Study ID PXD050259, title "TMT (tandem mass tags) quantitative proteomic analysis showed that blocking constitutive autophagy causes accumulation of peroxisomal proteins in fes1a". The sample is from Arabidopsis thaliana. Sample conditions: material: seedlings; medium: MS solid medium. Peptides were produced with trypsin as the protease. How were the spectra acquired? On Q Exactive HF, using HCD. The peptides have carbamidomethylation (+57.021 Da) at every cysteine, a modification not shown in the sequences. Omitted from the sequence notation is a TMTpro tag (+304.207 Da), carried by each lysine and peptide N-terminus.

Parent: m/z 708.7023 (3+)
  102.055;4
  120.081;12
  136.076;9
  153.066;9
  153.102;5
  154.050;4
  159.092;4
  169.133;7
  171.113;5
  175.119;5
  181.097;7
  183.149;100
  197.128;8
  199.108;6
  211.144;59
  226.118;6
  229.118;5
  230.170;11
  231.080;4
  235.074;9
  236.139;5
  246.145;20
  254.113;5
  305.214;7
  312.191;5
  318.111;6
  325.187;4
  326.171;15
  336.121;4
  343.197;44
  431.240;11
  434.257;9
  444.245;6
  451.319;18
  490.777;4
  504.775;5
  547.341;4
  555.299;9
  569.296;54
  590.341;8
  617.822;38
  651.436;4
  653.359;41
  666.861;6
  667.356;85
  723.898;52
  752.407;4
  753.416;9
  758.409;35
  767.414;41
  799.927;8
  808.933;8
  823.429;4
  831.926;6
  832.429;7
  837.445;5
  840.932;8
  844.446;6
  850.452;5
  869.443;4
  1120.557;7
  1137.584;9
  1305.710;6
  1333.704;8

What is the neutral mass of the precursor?
Subtract 1.00728 from the m/z and multiply the result by 3: 2123.085 Da.

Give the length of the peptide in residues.
Peptide length = 16 residues.

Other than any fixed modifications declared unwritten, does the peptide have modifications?
Yes, oxidation on M12.

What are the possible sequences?
GIDRDFEPVLSM(+15.99)TPLN
Confidence in the match: 0.99

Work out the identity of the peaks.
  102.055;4 Imm-E
  120.081;12 Imm-F
  136.076;9 ?
  153.066;9 ?
  153.102;5 ?
  154.050;4 ?
  159.092;4 ?
  169.133;7 int. PV-CO
  171.113;5 int. TP-CO
  175.119;5 ?
  181.097;7 int. TP-H2O
  183.149;100 int. PL-CO
  197.128;8 int. PV
  199.108;6 int. TP
  211.144;59 int. PL
  226.118;6 ?
  229.118;5 y2-NH3+
  230.170;11 ?
  231.080;4 ?
  235.074;9 int. SM(+15.99)
  236.139;5 ?
  246.145;20 y2+
  254.113;5 ?
  305.214;7 whole tag
  312.191;5 int. TPL
  318.111;6 int. SM(+15.99)T-H2O
  325.187;4 y3-H2O+
  326.171;15 y3-NH3+
  336.121;4 int. SM(+15.99)T
  343.197;44 y3+
  431.240;11 b5++
  434.257;9 ?
  444.245;6 y4+
  451.319;18 ?
  490.777;4 ?
  504.775;5 b6++
  547.341;4 ?
  555.299;9 ?
  569.296;54 b7++
  590.341;8 b3+
  617.822;38 b8++
  651.436;4 ?
  653.359;41 ?
  666.861;6 ?
  667.356;85 b9++
  723.898;52 b10++
  752.407;4 ?
  753.416;9 ?
  758.409;35 b11-H2O++
  767.414;41 b11++
  799.927;8 ?
  808.933;8 ?
  823.429;4 ?
  831.926;6 b12-H2O++
  832.429;7 b12-H2O++ M+1
  837.445;5 ?
  840.932;8 b12++
  844.446;6 b5-NH3+
  850.452;5 ?
  869.443;4 ?
  1120.557;7 b7-NH3+
  1137.584;9 b7+
  1305.710;6 a9+
  1333.704;8 b9+

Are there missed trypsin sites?
It contains 1, located after R4.

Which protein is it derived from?
Photosystem II CP43 reaction center protein (psbC, P56778), residues 458 to 473.

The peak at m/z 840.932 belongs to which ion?
m/z 840.932 = b12++; the first 12 residues (GIDRDFEPVLSM), charge 2+.